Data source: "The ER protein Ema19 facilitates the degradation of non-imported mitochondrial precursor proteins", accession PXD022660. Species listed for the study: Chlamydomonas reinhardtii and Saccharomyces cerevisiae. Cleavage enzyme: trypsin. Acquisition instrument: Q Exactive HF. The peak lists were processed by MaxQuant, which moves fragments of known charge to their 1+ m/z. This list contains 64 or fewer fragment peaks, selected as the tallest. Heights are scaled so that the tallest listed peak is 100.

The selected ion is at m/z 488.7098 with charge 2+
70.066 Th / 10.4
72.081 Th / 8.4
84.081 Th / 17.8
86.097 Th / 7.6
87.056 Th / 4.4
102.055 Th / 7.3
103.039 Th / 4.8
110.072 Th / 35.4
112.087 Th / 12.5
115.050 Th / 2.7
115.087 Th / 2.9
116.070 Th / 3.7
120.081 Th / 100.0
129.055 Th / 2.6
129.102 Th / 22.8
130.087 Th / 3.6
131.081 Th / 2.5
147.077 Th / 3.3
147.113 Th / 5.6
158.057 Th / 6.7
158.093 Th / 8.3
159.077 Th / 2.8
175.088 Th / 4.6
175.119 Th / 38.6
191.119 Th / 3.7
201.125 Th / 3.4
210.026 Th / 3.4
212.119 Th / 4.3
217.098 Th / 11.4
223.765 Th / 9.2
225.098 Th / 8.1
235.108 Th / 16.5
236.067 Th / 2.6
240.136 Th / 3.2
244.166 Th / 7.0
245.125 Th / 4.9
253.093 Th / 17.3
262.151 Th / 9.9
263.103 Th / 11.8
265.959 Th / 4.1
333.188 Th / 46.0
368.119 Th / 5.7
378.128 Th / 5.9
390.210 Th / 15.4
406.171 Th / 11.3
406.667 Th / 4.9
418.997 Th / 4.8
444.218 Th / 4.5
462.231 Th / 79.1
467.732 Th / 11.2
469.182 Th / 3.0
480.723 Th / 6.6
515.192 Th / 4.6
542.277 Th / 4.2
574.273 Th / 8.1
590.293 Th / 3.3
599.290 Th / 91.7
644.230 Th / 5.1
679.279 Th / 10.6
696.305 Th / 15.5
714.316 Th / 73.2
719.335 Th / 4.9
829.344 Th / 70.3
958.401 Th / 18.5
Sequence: FDDHEASR [0.99]
PTMs: none | Calculated monoisotopic mass: 975.4046 Da | Explained intensity: 73% | From protein: [NU+] prion formation protein 1 (NEW1, Q08972) | Location: 991-998 | Species: Saccharomyces cerevisiae | Measured neutral mass: 975.405 Da
Ion assignments:
- 120.081: Imm-F
- 599.290: y5
- 462.231: y4
- 714.316: y6
- 829.344: y7
- 333.188: y3
- 175.119: y1
- 110.072: Imm-H
- 253.093: internal DH
- 235.108: a2
- 696.305: y6-H2O
- 112.087: Imm-R-NH3
- 263.103: b2
- 406.171: y7-H2O(2+)
- 262.151: y2
- 158.093: y1-NH3
- 225.098: internal DH-CO
- 102.055: Imm-E
- 378.128: b3
- 368.119: internal DDH
- 644.230: b5
- 245.125: y2-NH3
- 515.192: b4
- 444.218: y4-H2O
- 159.077: internal AS
- 131.081: internal AS-CO